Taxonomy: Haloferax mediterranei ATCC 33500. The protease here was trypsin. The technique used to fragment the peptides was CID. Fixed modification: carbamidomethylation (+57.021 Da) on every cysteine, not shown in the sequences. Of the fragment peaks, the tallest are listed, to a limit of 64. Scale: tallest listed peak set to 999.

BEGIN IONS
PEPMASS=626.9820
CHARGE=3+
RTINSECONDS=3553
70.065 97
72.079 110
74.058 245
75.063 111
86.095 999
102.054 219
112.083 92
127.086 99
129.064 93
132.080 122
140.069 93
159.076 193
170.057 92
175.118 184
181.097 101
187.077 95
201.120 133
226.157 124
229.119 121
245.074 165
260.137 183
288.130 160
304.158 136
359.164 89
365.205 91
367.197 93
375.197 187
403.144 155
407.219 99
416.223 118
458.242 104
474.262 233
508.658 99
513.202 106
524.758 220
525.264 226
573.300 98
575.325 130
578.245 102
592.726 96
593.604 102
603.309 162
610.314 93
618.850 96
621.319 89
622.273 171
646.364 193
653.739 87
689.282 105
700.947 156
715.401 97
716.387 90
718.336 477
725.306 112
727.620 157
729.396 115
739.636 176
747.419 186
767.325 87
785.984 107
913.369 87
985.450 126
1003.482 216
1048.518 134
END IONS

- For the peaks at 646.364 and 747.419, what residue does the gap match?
  Observed 101.055, residue mass 101.048, matched to threonine (T).

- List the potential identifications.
  RTLGFATEGDIDEVAER (99%)

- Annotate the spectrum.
  175.118 y1, 304.158 y2, 375.197 y3, 474.262 y4, 603.309 y5, 718.336 y6, 1003.482 y9, 575.325 b5, 646.364 b6, 747.419 b7, 1048.518 b10, 524.758 b10 2+, 985.450 y9-H2O, 729.396 b7-H2O, 365.205 b7-H2O 2+, 458.242 b9-H2O 2+, 229.119 internal DI, 245.074 internal DE, 403.144 internal TEGD, 72.079 imm(V), 86.095 imm(L/I), 102.054 imm(E), 525.264 b10 2+ iso1

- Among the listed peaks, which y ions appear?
  y1, y2, y3, y4, y5, y6 and y9.